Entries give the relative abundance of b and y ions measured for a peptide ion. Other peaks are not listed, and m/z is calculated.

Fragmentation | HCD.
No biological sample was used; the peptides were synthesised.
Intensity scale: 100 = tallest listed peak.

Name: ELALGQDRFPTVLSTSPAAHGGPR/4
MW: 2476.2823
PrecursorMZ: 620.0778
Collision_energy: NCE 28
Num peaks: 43
175.119 2 y1
243.134 34 b2
262.140 5 y5^2+
272.172 1 y2
297.659 3 y6^2+
314.171 30 b3
329.193 3 y3
333.178 2 y7^2+
381.704 78 y8^2+
384.204 2 y12^3+
386.215 16 y4
425.220 36 y9^2+
427.255 4 b4
442.235 5 b8^2+
475.744 22 y10^2+
483.260 11 y15^3+
484.277 3 b5
519.260 65 y11^2+
523.274 19 y5
575.802 48 y12^2+
584.316 7 y17^3+
594.311 15 y6
614.820 4 b11^2+
622.659 8 y18^3+
625.336 13 y13^2+
664.354 3 b12^2+
665.348 17 y7
675.860 9 y14^2+
684.352 52 y20^3+
717.039 2 b21^3+
720.896 2 b13^2+
722.047 19 y21^3+
724.386 9 y15^2+
745.726 23 y22^3+
762.401 100 y8
764.412 9 b14^2+
849.433 26 y9
883.463 3 b8
950.480 16 y10
1026.025 2 y20^2+
1030.532 5 b9
1037.512 21 y11
1150.596 6 y12

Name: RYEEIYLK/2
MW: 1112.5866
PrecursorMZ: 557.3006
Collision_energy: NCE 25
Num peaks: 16
147.113 74 y1
260.197 45 y2
320.172 1 b2
346.174 3 b5^2+
423.260 16 y3
427.706 9 b6^2+
449.214 6 b3
484.248 3 b7^2+
536.344 18 y4
578.257 33 b4
665.387 4 y5
691.341 63 b5
794.429 1 y6
854.404 100 b6
957.493 4 y7
967.488 85 b7

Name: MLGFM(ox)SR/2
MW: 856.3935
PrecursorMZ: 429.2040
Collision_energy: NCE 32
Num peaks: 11
175.119 7 y1
245.132 15 b2
262.151 4 y2
278.631 3 y4^2+
302.153 4 b3
363.684 3 y6^2+
409.186 7 y3
556.255 10 y4
596.257 3 b5
613.276 100 y5
726.360 27 y6

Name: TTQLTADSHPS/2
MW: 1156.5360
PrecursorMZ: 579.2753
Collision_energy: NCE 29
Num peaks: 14
203.103 61 y2
331.161 31 b3
340.162 5 y3
357.656 13 y7^2+
427.194 22 y4
444.245 13 b4
478.228 20 y9^2+
528.751 9 y10^2+
542.221 27 y5
545.293 4 b5
613.258 40 y6
714.305 100 y7
827.389 75 y8
955.448 28 y9

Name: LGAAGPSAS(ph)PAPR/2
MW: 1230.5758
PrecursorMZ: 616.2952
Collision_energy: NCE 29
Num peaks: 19
171.113 45 b2
175.119 16 y1
242.150 84 b3
272.172 35 y2
313.187 25 b4
343.209 7 y3
370.208 15 b5
431.695 61 y8^2+
440.262 58 y4
460.205 47 y9^2+
495.724 24 y10^2+
531.242 14 y11^2+
559.753 9 y12^2+
678.297 10 y6
765.329 7 y7
862.382 90 y8
919.403 100 y9
990.440 27 y10
1118.499 15 y12

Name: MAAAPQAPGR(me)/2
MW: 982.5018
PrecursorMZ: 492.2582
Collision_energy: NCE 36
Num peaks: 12
189.135 6 y1
203.085 47 b2
274.122 61 b3
320.182 32 y6^2+
343.209 15 y3
345.159 3 b4
414.246 22 y4
542.305 15 y5
639.357 100 y6
710.394 12 y7
781.432 17 y8
852.469 6 y9

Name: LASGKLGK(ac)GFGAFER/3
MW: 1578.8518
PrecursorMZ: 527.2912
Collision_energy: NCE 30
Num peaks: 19
175.119 4 y1
185.128 17 b2
304.162 1 y2
451.230 4 y3
457.277 3 b5
477.246 1 y8^2+
522.267 3 y4
579.289 16 y5
626.346 8 y11^2+
654.857 11 y12^2+
698.373 100 y13^2+
703.377 3 b14^2+
726.357 5 y6
733.891 47 y14^2+
783.378 20 y7
854.509 1 b9
953.484 4 y8
1010.505 22 y9
1123.589 13 y10

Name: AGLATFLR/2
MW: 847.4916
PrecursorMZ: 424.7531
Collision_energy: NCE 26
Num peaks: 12
129.066 5 b2
175.119 6 y1
242.150 28 b3
268.663 1 y4^2+
288.203 4 y2
313.187 4 b4
360.724 2 y6^2+
435.271 16 y3
536.319 67 y4
607.356 100 y5
720.440 10 y6
777.462 13 y7

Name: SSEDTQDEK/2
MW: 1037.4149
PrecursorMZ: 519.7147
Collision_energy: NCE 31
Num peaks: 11
147.113 21 y1
175.071 60 b2
276.155 33 y2
304.114 4 b3
391.182 26 y3
419.141 5 b4
476.199 5 y8^2+
620.289 50 y5
735.316 100 y6
864.358 100 y7
951.390 18 y8

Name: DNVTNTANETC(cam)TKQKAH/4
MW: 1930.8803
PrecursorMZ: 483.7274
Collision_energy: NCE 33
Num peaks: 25
156.077 100 y1
227.114 15 y2
230.077 41 b2
329.146 15 b3
355.209 7 y3
356.709 1 y6^2+
406.196 3 y10^3+
429.875 2 y11^3+
430.193 11 b4
436.724 6 y7^2+
483.267 14 y4
487.248 32 y8^2+
544.236 3 b5
551.769 18 y9^2+
568.277 2 y15^3+
608.791 92 y10^2+
611.362 4 y5
644.309 19 y11^2+
645.284 20 b6
694.833 8 y12^2+
712.410 6 y6
751.854 5 y13^2+
802.378 2 y14^2+
872.441 4 y7
973.488 5 y8